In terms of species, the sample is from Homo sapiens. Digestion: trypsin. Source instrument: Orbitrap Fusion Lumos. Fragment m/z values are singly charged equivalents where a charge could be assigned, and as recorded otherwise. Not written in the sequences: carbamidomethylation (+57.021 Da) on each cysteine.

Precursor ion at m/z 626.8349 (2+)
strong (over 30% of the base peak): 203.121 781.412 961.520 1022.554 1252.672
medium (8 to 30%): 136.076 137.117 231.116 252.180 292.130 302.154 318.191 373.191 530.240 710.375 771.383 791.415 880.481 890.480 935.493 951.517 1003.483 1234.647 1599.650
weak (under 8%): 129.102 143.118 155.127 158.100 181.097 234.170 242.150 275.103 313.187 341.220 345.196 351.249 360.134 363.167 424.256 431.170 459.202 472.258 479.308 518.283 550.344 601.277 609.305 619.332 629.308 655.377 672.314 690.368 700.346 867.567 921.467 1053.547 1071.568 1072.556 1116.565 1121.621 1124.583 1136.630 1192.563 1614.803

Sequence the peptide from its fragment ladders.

With m/z 626.8349 and charge 2+, the precursor has a neutral mass of 1251.655 Da.

We read the y series from the C-terminus, starting from water plus a proton (19.018):
y1 155.127: +136.109 = K(+8.01)
y2 252.180: +97.053 = P
y3 351.249: +99.069 = V
y4 479.308: +128.059 = Q
y5 550.344: +71.036 = A
y6 710.375: +160.031 = C(+57.02)
y7 781.412: +71.037 = A
y8 880.481: +99.069 = V
y9 951.517: +71.036 = A
y10 1022.554: +71.037 = A
y11 1121.621: +99.067 = V
Difference between MH+ and the last y ion: 131.04 = M

The b series goes from the N-terminus, and its starting value is a proton (1.007):
b2 231.116: +230.109 = possibly E + T, or M + V (order not shown)
b3 302.154: +71.038 = A
b4 373.191: +71.037 = A
b5 472.258: +99.067 = V

The matched sequence, MVAAVACAQVPK[+8.0142], has a theoretical mass of 1251.656 Da.

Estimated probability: 0.99
Fragment annotation: y1-H2O 137.117, y1 155.127, a2 203.121, b2 231.116, y2-H2O 234.170, int VAA 242.150, y2 252.180, b3 302.154, int AAVA 313.187, int VAAV 341.220, a4 345.196, y3 351.249, int CAQ 360.134, b4 373.191, int ACAQ 431.170, int CAQV 459.202, b5 472.258, y4 479.308, y5 550.344, y6 710.375, y7 781.412, y8 880.481, y9 951.517, y10 1022.554, y11 1121.621, precursor 1252.672